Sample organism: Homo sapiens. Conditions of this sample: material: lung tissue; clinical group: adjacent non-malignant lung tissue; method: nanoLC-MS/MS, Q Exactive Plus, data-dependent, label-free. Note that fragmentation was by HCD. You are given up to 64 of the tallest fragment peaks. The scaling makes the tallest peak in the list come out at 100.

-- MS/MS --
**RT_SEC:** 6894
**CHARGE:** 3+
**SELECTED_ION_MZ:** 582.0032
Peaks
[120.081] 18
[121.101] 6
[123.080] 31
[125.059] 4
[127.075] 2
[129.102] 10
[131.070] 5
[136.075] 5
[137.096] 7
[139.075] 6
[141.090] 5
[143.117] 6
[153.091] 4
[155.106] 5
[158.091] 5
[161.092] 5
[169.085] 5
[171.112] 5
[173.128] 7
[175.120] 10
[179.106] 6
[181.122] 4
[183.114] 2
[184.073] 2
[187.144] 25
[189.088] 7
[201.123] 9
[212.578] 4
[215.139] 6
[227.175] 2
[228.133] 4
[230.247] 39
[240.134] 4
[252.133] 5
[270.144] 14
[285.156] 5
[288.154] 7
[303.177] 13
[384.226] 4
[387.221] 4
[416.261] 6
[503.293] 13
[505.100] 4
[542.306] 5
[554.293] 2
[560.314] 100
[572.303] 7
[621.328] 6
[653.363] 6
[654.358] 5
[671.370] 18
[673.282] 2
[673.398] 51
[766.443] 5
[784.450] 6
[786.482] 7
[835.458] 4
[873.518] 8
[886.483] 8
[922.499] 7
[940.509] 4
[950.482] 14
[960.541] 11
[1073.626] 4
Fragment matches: 175.120 y1 | 303.177 y3 | 416.261 y4 | 503.293 y5 | 560.314 y6 | 673.398 y7 | 786.482 y8 | 873.518 y9 | 960.541 y10 | 1073.626 y11 | 189.088 b2 | 288.154 b3 | 387.221 b4 | 572.303 b6 | 671.370 b7 | 784.450 b8 | 158.091 y1-NH3 | 542.306 y6-H2O | 270.144 b3-H2O | 554.293 b6-H2O | 653.363 b7-H2O | 766.443 b8-H2O | 940.509 b10-H2O | 161.092 a2 | 143.117 internal LG-CO | 171.112 internal LG | 173.128 internal LS-CO | 183.114 internal LS-H2O | 201.123 internal LS | 227.175 internal LL | 228.133 internal VQ | 285.156 internal VQG | 384.226 internal VVQG
Proposed peptides:
1) TSVVQGVLSSLLGSLGAR (99%)
PTMs: none
Elemental formula: C75H134N22O25
Theoretical neutral mass: 1742.9890 Da
Mass error: -0.7 ppm
Matched intensity: 59%
From protein: Large proline-rich protein BAG6 (BAG6, P46379)
Residues: 702-719
Protein's organism: Homo sapiens
Order not fixed by the main ion series: T1-S2, Q5-G6, G16-A17